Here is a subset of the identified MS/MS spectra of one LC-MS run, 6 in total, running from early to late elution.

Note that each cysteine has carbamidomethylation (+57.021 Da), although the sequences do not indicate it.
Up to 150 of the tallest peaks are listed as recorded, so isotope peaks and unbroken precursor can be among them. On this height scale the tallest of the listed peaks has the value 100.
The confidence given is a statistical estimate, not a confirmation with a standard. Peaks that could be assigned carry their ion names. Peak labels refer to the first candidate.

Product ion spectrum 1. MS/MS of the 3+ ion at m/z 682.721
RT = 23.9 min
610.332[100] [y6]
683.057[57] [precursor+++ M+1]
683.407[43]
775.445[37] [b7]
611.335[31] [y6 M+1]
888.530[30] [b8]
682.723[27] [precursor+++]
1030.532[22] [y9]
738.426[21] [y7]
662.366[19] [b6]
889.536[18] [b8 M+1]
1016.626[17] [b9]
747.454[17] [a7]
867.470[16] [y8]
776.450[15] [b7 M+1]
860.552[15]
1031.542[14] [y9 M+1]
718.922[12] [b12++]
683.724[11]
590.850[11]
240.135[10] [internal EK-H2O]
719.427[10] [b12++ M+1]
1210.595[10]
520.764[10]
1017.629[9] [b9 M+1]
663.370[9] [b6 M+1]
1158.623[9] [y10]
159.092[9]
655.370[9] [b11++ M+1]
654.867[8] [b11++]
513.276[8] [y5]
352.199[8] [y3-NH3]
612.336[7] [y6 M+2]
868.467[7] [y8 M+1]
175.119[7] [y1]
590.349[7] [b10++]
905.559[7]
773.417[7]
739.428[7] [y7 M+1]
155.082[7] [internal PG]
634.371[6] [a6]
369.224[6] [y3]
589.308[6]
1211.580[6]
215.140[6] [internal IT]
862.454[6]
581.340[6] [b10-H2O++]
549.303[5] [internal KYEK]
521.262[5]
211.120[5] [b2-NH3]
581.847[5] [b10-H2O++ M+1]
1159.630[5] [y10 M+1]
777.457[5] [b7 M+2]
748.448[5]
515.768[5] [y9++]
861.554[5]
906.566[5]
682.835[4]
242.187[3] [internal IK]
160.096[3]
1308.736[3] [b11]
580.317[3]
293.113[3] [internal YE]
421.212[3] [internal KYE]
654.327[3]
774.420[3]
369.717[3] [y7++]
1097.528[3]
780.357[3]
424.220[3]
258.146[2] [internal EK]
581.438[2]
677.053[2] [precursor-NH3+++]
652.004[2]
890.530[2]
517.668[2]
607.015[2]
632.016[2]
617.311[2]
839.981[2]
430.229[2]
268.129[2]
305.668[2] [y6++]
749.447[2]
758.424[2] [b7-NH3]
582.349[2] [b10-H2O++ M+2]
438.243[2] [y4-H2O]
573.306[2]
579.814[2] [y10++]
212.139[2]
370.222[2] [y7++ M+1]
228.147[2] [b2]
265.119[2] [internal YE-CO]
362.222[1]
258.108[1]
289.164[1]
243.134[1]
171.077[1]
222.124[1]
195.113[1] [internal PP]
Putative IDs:
1) ARITGYIIKYEKPGSPPR (confidence 99%)

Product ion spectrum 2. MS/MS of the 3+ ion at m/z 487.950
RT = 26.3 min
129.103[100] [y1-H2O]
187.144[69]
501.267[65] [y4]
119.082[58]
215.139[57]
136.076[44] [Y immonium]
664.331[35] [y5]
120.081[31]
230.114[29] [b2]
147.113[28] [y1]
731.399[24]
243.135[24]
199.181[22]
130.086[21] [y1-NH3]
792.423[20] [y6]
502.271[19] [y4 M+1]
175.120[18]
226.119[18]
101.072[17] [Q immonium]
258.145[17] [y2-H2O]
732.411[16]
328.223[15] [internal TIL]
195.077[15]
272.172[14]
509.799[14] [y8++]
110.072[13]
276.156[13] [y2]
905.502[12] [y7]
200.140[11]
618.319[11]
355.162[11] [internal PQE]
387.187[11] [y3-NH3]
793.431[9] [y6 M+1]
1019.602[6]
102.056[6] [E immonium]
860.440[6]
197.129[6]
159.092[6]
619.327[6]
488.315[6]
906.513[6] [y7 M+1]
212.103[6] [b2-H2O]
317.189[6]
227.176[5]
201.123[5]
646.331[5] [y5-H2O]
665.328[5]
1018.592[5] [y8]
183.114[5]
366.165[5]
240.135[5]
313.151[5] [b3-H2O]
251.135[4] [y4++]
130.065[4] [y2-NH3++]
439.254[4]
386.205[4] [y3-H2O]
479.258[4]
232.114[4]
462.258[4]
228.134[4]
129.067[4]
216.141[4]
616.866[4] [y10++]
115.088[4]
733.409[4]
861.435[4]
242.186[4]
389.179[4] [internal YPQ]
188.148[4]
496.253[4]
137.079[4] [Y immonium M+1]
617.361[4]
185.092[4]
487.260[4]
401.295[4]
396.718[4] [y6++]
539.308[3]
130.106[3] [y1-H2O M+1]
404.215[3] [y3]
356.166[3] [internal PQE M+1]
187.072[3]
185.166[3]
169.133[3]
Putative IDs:
1) TQTILLKYPQEK (confidence 99%)

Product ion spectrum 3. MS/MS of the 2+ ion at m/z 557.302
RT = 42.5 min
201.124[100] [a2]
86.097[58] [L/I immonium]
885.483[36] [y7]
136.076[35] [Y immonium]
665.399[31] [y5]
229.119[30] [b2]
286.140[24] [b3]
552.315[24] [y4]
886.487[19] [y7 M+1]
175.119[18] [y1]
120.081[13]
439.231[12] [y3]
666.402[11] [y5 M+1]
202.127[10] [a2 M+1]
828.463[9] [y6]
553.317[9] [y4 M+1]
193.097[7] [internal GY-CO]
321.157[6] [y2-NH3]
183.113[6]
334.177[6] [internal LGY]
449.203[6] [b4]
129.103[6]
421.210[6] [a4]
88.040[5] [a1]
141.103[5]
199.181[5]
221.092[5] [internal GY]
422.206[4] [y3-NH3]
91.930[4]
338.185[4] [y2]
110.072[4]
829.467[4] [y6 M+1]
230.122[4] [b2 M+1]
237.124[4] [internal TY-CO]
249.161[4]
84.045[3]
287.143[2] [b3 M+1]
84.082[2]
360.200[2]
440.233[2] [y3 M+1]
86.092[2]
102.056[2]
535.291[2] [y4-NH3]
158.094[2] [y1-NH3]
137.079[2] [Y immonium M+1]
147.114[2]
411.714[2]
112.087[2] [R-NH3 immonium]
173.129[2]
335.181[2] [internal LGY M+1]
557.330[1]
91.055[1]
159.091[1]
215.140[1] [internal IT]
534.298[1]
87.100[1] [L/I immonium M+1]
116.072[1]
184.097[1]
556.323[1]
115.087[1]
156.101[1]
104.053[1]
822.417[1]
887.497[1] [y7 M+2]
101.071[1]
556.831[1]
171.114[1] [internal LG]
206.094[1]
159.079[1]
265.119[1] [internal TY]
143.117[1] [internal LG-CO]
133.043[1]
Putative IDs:
1) DLGYIITYR (confidence 99%)

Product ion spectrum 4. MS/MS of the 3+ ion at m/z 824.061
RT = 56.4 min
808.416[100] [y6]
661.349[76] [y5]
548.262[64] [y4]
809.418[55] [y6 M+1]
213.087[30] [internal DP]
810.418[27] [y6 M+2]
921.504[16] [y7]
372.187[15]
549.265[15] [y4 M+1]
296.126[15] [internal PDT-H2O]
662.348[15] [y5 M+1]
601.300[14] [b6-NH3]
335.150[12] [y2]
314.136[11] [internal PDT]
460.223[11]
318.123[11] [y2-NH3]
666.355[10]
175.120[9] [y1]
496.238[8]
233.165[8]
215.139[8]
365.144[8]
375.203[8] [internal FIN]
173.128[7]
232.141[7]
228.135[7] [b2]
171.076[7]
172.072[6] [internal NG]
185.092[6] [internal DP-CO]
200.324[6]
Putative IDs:
1) LNGGYLVDDSDPDTSLFINVCR (confidence 90%)

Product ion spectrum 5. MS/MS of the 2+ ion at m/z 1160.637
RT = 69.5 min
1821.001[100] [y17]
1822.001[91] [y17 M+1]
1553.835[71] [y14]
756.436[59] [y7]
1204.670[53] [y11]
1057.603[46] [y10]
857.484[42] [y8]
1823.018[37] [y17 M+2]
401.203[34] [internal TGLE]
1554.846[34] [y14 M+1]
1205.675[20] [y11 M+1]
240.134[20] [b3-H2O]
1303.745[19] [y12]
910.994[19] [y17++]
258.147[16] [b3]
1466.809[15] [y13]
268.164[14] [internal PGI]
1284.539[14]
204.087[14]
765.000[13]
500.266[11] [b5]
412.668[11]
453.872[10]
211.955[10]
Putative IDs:
1) VTGLEPGISYVFSLTPIQSGVR (confidence 90%)

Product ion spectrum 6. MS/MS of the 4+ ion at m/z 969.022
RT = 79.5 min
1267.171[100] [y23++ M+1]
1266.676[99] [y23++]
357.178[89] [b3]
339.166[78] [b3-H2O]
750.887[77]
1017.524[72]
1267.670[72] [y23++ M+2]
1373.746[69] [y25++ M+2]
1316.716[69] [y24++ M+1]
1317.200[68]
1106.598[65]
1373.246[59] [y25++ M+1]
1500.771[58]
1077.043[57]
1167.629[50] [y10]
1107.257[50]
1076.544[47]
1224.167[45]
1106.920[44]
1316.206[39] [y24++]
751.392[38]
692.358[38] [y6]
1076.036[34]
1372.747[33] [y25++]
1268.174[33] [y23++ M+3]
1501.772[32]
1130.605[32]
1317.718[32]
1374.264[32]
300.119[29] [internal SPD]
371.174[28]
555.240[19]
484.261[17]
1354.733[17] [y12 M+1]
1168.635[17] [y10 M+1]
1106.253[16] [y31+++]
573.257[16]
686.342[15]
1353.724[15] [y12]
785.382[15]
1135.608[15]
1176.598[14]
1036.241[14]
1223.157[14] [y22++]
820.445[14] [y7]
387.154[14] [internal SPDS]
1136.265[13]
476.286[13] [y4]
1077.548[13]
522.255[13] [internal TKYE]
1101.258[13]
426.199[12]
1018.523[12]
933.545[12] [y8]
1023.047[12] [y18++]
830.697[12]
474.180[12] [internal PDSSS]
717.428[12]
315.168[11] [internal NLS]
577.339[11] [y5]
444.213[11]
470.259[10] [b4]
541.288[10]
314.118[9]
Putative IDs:
1) EINLSPDSSSVIVSGLMVATKYEVSVYALKDTLTSR (confidence 90%)

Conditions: The biological source of the sample is Mus musculus. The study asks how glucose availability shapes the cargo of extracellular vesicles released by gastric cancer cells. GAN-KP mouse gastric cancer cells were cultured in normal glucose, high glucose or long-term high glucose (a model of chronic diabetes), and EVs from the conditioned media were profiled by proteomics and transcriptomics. Experimental condition: strain: GAN-KP gastric cancer cells; material: extracellular vesicles from conditioned medium. Proteolysis was carried out with trypsin. MS/MS acquired on Q Exactive.